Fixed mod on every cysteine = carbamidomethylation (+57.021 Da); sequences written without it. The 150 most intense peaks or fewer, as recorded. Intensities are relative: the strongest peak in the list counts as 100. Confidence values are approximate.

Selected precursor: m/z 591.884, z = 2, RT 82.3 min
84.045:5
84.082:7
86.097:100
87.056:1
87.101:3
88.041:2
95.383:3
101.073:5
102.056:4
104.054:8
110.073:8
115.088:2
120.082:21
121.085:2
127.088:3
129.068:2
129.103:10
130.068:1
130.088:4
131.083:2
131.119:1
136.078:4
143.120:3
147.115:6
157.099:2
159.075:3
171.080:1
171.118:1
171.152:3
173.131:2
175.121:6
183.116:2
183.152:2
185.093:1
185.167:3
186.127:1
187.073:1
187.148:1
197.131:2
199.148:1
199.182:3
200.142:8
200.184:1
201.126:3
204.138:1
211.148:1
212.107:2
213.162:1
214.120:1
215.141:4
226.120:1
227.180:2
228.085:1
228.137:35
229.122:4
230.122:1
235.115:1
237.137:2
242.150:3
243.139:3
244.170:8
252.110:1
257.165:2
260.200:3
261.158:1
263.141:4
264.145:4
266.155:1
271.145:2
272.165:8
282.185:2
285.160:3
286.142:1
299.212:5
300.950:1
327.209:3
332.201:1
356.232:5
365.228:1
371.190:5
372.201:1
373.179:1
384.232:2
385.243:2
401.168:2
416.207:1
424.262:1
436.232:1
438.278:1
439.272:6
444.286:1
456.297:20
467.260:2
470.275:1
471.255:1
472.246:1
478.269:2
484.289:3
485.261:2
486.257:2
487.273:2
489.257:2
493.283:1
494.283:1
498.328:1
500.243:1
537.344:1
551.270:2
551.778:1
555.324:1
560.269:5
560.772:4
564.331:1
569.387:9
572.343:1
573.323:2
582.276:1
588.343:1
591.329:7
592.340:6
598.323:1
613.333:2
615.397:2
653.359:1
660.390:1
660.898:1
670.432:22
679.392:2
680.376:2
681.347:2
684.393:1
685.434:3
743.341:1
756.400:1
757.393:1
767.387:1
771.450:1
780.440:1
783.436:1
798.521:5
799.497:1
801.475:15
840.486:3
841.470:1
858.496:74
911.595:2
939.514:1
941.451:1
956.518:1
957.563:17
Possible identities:
#1 SALILLQTVPK (50%)
#2 another sequence or form (50%)
Precursor neutral mass: 1181.753 Da
Fragment annotation:
immonium Q-NH3 84.045
immonium K-NH3 84.082
immonium L/I 86.097
immonium L/I M+1 87.101
immonium Q 101.073
y1-H2O 129.103
y1-NH3 130.088
a2 131.083
y1 147.115
b2 159.075
y2 244.170
b3 272.165
b4 385.243
y4 444.286
y8(2+) 456.297
b5 498.328
y5-NH3 555.324
y5 572.343
y6 685.434
y7 798.521
y8 911.595

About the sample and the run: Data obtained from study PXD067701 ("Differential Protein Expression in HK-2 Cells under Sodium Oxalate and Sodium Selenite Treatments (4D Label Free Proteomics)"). Sampled organism(s): Homo sapiens. Conditions of this sample: strain: HK-2; material: cells. Proteolysis was carried out with trypsin. MS instrument: Q Exactive | fragmentation: HCD.